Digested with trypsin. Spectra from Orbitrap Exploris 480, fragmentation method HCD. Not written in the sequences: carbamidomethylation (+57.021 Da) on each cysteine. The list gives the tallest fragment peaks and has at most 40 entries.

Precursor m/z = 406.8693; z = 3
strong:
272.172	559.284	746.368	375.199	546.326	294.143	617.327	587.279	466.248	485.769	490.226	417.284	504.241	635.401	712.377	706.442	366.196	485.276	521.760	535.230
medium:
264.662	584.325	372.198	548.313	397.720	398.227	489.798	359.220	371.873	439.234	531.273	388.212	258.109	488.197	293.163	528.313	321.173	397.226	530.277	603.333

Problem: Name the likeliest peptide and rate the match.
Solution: TGEGKELEAER 0.99

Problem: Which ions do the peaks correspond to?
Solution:
| m/z | ion |
|---|---|
| 559.28 | y10++ |
| 746.37 | y6 |
| 375.20 | y3 |
| 617.33 | y5 |
| 466.25 | y8++ |
| 504.24 | y4 |
| 521.76 | y9-H2O++ |

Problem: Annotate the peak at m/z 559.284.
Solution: The signal at m/z 559.284 corresponds to y10++, namely the last 10 residues (GEGKELEAER), charge 2+.